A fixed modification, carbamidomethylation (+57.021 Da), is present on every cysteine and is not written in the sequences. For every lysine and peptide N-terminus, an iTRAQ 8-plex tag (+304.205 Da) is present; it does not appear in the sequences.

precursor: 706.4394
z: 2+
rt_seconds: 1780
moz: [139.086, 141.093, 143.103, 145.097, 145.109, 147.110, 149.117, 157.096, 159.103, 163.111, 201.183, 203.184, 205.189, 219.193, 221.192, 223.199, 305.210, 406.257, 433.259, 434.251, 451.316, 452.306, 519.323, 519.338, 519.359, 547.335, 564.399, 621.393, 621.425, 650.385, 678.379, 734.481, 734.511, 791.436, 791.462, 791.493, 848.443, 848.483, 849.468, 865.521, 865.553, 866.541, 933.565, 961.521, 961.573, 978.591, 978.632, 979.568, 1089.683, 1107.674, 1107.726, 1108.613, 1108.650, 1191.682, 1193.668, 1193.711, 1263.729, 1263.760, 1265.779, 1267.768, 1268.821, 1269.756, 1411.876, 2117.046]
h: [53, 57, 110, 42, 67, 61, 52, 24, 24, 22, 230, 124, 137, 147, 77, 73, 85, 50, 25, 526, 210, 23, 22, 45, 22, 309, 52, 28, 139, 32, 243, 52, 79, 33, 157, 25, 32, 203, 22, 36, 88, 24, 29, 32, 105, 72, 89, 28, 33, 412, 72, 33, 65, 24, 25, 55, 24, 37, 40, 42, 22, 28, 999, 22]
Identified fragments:
y1 +K: 451.32
y2 +L: 564.40
y3 +G: 621.43
y4 +L: 734.51
y5 +M: 865.55
y6 +I: 978.63
b1 +E: 434.25
b2 +I: 547.34
b3 +M: 678.38
b4 +L: 791.46
b5 +G: 848.48
b6 +L: 961.57
a1: 406.26
a2: 519.34
a3: 650.39
precursor: 1411.88
whole tag: 305.21
Peptide candidates:
- EIMLGLK	confident, 99%
Monoisotopic mass: 1410.8730 Da
Intensity explained: 55%
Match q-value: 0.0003
Species: Felis catus
Neutral mass: 1410.864 Da

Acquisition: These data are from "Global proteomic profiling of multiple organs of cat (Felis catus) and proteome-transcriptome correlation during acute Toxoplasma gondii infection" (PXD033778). Organism of origin: Felis catus. The sample: time: 7 days post-infection. Peptides were generated by digestion with trypsin. Instrument of acquisition: TripleTOF 5600.